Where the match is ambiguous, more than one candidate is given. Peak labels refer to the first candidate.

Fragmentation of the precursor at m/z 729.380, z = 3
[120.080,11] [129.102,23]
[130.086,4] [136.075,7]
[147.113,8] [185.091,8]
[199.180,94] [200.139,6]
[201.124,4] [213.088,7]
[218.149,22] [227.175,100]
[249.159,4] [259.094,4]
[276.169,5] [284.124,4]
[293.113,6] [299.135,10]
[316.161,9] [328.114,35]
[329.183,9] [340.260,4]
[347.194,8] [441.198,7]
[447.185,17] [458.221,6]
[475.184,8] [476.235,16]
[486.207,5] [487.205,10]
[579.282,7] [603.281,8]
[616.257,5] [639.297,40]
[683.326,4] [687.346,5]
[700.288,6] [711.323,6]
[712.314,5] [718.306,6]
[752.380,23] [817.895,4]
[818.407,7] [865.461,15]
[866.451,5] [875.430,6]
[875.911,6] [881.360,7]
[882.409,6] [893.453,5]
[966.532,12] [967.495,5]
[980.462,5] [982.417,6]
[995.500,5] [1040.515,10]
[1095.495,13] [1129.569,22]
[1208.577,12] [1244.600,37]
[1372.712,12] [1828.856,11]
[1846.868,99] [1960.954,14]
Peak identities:
* 147.113 = y1
* 218.149 = y2
* 347.194 = y3
* 476.235 = y4
* 639.297 = y5
* 752.380 = y6
* 865.461 = y7
* 1129.569 = y9
* 1244.600 = y10
* 1372.712 = y11
* 817.895 = y13^2
* 1846.868 = y15
* 227.175 = b2
* 340.260 = b3
* 129.102 = y1-18
* 130.086 = y1-17
* 200.139 = y2-18
* 201.124 = y2-17
* 329.183 = y3-18
* 458.221 = y4-18
* 1828.856 = y15-18
* 1040.515 = b9-17
* 199.180 = a2
* 185.091 = internal-PD-28
* 213.088 = internal-PD
* 259.094 = internal-EE
* 276.169 = internal-FK
* 293.113 = internal-YE
* 328.114 = internal-PDD
* 441.198 = internal-IPDD
* 475.184 = internal-PDDF
* 603.281 = internal-PDDFK
* 718.306 = internal-PDDFKD
* 120.080 = imm F
* 136.075 = imm Y
Potential peptides:
1. LLIPDDFKDYTLLYEEAK [0.99]
Calculated monoisotopic mass: 2185.1195 Da; Backbone bonds with an ion: 13 of 17

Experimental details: The sample: material: cells. Proteolysis was carried out with trypsin. These spectra were measured on Orbitrap Fusion Lumos.